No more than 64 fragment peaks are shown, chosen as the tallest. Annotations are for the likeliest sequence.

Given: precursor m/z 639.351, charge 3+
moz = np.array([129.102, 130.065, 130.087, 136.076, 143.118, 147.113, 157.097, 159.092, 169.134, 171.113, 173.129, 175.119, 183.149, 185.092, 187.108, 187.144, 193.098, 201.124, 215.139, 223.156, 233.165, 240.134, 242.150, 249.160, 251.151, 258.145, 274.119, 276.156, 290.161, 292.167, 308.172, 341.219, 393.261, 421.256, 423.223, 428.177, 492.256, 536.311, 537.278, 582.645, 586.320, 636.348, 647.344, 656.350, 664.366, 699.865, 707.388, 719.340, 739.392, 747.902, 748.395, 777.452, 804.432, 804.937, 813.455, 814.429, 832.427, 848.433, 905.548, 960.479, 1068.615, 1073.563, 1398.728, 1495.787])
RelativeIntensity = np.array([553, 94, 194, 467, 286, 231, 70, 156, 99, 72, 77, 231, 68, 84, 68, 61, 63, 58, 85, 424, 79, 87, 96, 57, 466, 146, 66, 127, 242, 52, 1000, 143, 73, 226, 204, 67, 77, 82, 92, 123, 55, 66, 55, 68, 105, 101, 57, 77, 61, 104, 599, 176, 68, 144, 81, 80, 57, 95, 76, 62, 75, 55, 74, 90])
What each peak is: 129.102 = y1-H2O+; 130.087 = y1-NH3+; 136.076 = Y immonium; 143.118 = a2+; 147.113 = y1+; 157.097 = int. PS-CO; 171.113 = b2+; 185.092 = int. PS; 223.156 = int. HL-CO; 242.150 = int. IQ; 251.151 = int. HL; 258.145 = y2-H2O+; 276.156 = y2+; 290.161 = b3-H2O+; 292.167 = int. YK; 308.172 = b3+; 393.261 = a4+; 421.256 = b4+; 423.223 = y3+; 428.177 = int. PSGGQ(deam); 536.311 = y4+; 582.645 = y15+++; 647.344 = y5-NH3+; 656.350 = y11++; 664.366 = y5+; 699.865 = y12++; 739.392 = y13-H2O++; 748.395 = y13++; 777.452 = y6+; 804.937 = y14++; 848.433 = b9+; 905.548 = y7+; 1068.615 = y8+; 1398.728 = y12+; 1495.787 = y13+
ID: AVHLPSGGQ(deam)YKIQIFEK (prob. 0.95)
Modifications: deamidation on Q9; Chemical formula: C89H138N22O25; Theoretical neutral mass: 1915.0203 Da; Bond coverage: 13 of 16; Protein: Gamma-crystallin S (CRYGS, P22914); Neutral mass: 1915.031 Da; Order not shown by the fragments: A1-V2, G7-Q9

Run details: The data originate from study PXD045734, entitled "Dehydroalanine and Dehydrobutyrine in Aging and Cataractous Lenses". Species: Homo sapiens. The sample: material: lens fiber cells; extract: urea-soluble fraction; lens region: inner nucleus. Digestion was done with trypsin. Instrument: Q Exactive; fragmentation: HCD.